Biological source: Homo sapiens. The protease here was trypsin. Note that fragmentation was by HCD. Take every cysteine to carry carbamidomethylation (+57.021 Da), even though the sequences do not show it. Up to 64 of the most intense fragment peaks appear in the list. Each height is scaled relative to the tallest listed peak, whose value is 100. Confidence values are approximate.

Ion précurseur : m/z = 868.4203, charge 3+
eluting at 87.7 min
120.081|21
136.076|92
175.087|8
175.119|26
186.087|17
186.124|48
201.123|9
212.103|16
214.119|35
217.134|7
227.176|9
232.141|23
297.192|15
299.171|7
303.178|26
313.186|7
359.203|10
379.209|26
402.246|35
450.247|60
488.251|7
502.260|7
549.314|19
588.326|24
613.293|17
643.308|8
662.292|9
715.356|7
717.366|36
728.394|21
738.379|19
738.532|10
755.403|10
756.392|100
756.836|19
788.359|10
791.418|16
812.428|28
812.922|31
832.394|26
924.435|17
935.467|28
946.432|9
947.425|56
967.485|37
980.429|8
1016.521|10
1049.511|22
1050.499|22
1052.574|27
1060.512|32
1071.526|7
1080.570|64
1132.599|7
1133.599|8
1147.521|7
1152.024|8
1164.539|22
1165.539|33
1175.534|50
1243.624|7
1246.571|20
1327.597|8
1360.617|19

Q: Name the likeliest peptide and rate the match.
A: EEDRIIPGGIYNADLN[Deamidated]DEWVQR, probability 0.99

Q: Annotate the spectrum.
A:
y1 175.12
y2 303.18
y3 402.25
y4 588.33
y5 717.37
y6 832.39
y7 947.43
y8 1060.51
y9 1175.53
y10 1246.57
y11 1360.62
y16²⁺ 924.44
b5 643.31
b6 756.39
b9 967.49
b10 1080.57
b11 1243.62
b6-H2O 738.38
a6 728.39
a10 1052.57
int NA 186.09
int PGG 212.10
int II 227.18
int PGGIY 488.25
imm(Y) 136.08